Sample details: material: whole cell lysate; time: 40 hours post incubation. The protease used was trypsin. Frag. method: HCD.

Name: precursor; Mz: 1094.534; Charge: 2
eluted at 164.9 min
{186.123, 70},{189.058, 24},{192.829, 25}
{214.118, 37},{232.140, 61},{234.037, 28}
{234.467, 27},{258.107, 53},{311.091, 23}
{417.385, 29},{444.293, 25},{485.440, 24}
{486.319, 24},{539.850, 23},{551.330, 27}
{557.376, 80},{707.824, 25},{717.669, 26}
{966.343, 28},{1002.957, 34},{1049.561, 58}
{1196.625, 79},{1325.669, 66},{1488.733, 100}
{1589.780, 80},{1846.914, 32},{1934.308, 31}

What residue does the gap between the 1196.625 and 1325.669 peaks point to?
Delta = 129.044; match: glutamate (E) (residue mass 129.043).

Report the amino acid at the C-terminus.
Arginine (R).

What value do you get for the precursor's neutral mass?
2187.053 Da; that is (m/z − 1.00728) times 2.

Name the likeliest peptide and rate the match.
NVQEQTYEFTEFDLLVGR
Estimated confidence: near certain, 99%

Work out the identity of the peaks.
a2 186.12
b2 214.12
y2 232.14
internal QE 258.11
y4 444.29
y5 557.38
y9 1049.56
y10 1196.63
y11 1325.67
y12 1488.73
y13 1589.78

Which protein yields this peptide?
ATPase AAA-type core domain-containing protein (CT0993, Q8KDQ2), residues 15 to 32.